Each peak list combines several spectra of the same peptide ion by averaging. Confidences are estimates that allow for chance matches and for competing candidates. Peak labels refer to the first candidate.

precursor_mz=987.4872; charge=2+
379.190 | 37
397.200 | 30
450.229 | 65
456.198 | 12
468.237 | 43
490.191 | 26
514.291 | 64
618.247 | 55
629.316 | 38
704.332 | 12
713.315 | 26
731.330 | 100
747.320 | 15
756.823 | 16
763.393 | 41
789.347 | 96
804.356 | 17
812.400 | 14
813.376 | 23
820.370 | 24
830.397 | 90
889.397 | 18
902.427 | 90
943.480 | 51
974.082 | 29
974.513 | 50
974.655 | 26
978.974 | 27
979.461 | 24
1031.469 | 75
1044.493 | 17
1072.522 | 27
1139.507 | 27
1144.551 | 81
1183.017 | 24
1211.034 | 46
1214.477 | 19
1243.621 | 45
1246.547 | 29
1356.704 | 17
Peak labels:
b5: 490.191
y4: 514.291
b6: 618.247
y5: 629.316
b7-H2O: 713.315
b7: 731.330
y6: 789.347
b8-NH3: 813.376
b8: 830.397
y7: 902.427
b9: 943.480
y8: 1031.469
b10: 1072.522
y9: 1144.551
y10: 1243.621
y11: 1356.704
Sequence: MASAEQLVLELC[Carbamidomethyl]DPELR
Conf.: confident, 99%
Modified residues: carbamidomethylation on C12
Intensity explained: 58%

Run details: Taxon: Zea mays. Fragmentation | CID.